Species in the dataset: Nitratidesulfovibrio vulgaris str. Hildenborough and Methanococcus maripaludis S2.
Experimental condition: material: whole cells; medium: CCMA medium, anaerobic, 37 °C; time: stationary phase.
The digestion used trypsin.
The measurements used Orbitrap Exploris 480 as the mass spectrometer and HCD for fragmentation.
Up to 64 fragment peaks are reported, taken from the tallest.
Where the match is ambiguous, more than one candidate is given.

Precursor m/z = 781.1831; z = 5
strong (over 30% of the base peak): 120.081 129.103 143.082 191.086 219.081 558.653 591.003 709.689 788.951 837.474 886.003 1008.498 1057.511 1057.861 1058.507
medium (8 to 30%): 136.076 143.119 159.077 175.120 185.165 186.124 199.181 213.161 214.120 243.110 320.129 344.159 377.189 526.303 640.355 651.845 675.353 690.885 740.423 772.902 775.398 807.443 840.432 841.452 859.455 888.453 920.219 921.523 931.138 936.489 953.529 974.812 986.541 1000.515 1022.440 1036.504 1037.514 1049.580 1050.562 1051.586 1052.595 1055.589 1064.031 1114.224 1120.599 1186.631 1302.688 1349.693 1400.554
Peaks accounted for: 120.08 (Imm-F) | 136.08 (Imm-Y) | 159.08 (internal TG) | 175.12 (y1) | 185.17 (internal VI-CO) | 191.09 (a2) | 213.16 (internal VI) | 214.12 (y5 3+) | 219.08 (b2) | 243.11 (internal GGQ) | 320.13 (b3) | 344.16 (internal TGGQ) | 526.30 (y14 3+) | 558.65 (y15 3+) | 591.00 (y16 3+) | 640.36 (y5) | 690.89 (y12 2+) | 740.42 (y13 2+) | 788.95 (y14 2+) | 837.47 (y15 2+) | 840.43 (y7) | 886.00 (y16 2+) | 921.52 (y17 2+) | 931.14 (y24 3+) | 936.49 (y8-NH3) | 953.53 (y8) | 974.81 (y25 3+) | 1008.50 (y26 3+) | 1050.56 (y19 2+) | 1052.60 (y9) | 1057.51 (y27 3+) | 1114.22 (y29 3+)
Leading candidate: SMTGGQGLFTMEFDHYEEAPPPVAEKVIAEHAKER - 0.99
Mods: none
Calculated monoisotopic mass: 3900.8451 Da
Precursor error: +8.7 ppm
Protein match: Elongation factor G (DVU_0881, Q72DP8)
Location: 651-685
Organism: Nitratidesulfovibrio vulgaris